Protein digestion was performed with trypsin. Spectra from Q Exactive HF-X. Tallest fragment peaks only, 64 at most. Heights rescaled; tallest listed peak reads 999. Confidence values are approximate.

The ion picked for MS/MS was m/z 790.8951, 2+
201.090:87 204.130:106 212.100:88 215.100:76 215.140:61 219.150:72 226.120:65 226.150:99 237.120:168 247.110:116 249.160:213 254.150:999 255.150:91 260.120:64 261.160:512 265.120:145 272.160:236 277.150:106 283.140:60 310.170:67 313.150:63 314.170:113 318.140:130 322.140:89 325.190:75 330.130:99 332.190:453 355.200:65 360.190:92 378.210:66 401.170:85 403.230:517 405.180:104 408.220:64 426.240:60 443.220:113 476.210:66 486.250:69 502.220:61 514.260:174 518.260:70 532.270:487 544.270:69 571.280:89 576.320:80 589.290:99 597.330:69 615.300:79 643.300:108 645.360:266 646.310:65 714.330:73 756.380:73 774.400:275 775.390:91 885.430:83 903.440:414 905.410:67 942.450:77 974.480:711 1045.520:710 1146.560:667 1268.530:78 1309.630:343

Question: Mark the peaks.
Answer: y3 = 261.160, y4 = 332.190, y5 = 403.230, y6 = 532.270, y7 = 645.360, y8 = 774.400, y9 = 903.440, y10 = 974.480, y11 = 1045.520, y12 = 1146.560, y13 = 1309.630, b3 = 272.160, y6-18 = 514.260, y8-18 = 756.380, y9-18 = 885.430, y9-18^2 = 443.220, y13-18^2 = 646.310, b3-18 = 254.150, b5-18 = 518.260, b6-18 = 589.290, internal-TI = 215.140, internal-YT-18 = 247.110, internal-YT = 265.120, internal-IEA = 314.170, internal-AEE = 330.130, internal-AAEE = 401.170

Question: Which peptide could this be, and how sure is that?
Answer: GTIYTAAEEIEAAGGK
Assignment confidence: 0.99

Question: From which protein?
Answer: Hydroxysteroid dehydrogenase-like protein 2 (Hsdl2, Q4V8F9), residues 52 to 67.

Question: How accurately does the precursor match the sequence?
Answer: The error is +1.7 ppm, given a calculated m/z of 790.8938.

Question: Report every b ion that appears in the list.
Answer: b3.